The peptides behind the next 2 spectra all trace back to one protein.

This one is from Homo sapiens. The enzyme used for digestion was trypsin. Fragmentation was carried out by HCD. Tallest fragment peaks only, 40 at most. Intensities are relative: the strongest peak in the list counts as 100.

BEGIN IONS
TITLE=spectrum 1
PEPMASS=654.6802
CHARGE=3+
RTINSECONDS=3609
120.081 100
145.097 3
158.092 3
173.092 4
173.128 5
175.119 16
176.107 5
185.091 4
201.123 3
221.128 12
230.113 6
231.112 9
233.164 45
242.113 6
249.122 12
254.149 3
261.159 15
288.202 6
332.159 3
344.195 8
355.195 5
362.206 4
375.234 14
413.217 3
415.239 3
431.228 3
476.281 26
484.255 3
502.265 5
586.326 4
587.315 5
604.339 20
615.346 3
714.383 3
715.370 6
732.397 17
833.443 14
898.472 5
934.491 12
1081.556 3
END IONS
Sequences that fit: {"LFTASLFTFTTQQTSLR": "99%"}
Ions assigned: imm. F 120.081, int. TA-CO 145.097, y1-NH3 158.092, int. TA 173.092, int. SL-CO 173.128, y1 175.119, int. SL 201.123, int. FT-CO 221.128, int. TQ 230.113, int. FT-H2O 231.112, a2 233.164, int. FT 249.122, b2 261.159, y2 288.202, b3-H2O 344.195, b3 362.206, y3 375.234, y4 476.281, b5-H2O 502.265, y5-H2O 586.326, y5-NH3 587.315, y5 604.339, b6-H2O 615.346, y6-H2O 714.383, y6-NH3 715.370, y6 732.397, y7 833.443, y8 934.491, y9 1081.556

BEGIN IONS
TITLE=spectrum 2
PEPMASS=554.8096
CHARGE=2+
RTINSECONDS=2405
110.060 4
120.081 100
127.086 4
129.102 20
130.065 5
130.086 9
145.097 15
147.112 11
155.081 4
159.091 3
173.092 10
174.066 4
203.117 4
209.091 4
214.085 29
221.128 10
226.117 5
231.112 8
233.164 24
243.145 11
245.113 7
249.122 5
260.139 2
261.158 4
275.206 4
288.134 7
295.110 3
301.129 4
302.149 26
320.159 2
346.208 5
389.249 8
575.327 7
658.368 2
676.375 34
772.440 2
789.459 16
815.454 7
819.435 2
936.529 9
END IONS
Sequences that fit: {"ATFITWNKK": "99%"}
Ions assigned: imm. F 120.081, y1-H2O 129.102, y1-NH3 130.086, a2 145.097, y1 147.112, b2-H2O 155.081, imm. W 159.091, b2 173.092, int. TF-CO 221.128, int. TF-H2O 231.112, int. FI-CO 233.164, int. NK 243.145, int. TF 249.122, int. TW-CO 260.139, int. FI 261.158, y2 275.206, int. TW 288.134, int. WN 301.129, b3-H2O 302.149, b3 320.159, y3 389.249, y4 575.327, y5-H2O 658.368, y5 676.375, y6 789.459, y7 936.529

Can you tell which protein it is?
Glycerol kinase 5 (GK5, Q6ZS86).

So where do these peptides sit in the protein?
ATFITWNKK (99-107), LFTASLFTFTTQQTSLR (155-171).

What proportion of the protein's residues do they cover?
Sequence coverage is 5% (26 of 529 residues).